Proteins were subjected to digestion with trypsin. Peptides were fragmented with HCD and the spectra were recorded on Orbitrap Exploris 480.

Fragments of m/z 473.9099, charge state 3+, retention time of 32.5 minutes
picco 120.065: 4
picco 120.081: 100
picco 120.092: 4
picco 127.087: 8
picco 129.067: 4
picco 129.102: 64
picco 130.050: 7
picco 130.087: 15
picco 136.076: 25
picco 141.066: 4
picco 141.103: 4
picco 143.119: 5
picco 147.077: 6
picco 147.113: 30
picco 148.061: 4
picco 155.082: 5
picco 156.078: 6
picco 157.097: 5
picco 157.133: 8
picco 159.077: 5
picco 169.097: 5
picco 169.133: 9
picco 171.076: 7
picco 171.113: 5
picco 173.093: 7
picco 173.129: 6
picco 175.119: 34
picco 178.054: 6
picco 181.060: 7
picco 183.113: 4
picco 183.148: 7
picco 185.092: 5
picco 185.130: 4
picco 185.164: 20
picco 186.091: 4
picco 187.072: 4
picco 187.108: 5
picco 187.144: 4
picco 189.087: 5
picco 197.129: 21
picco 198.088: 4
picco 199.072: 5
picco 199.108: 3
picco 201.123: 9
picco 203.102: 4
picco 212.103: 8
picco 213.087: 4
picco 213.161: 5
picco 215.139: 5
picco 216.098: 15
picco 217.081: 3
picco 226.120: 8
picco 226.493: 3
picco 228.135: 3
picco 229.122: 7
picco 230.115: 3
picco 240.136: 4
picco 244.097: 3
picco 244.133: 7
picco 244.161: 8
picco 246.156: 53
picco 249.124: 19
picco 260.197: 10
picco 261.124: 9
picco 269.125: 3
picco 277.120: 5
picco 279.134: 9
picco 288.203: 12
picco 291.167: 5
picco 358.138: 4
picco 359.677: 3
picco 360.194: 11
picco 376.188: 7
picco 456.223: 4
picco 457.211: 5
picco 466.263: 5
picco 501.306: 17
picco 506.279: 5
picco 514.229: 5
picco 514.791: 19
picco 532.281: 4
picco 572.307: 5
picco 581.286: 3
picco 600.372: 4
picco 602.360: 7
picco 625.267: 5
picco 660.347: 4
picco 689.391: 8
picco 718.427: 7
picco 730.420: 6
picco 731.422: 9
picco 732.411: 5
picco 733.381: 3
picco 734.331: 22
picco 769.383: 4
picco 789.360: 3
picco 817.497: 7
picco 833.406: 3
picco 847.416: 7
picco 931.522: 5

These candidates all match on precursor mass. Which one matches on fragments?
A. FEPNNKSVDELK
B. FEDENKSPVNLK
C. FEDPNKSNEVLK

Answer: C (FEDPNKSNEVLK).

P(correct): 99%
Annotation: 147.113 -> y1 +K; 260.197 -> y2 +L; 602.360 -> y5 +NEV; 689.391 -> y6 +S; 931.522 -> y8 +NK; 466.263 -> y8++; 514.791 -> y9++ +P; 572.307 -> y10++ +D; 277.120 -> b2 +FE; 129.102 -> y1-H2O; 130.087 -> y1-NH3; 506.279 -> y9-NH3++; 249.124 -> a2; 120.081 -> Imm-F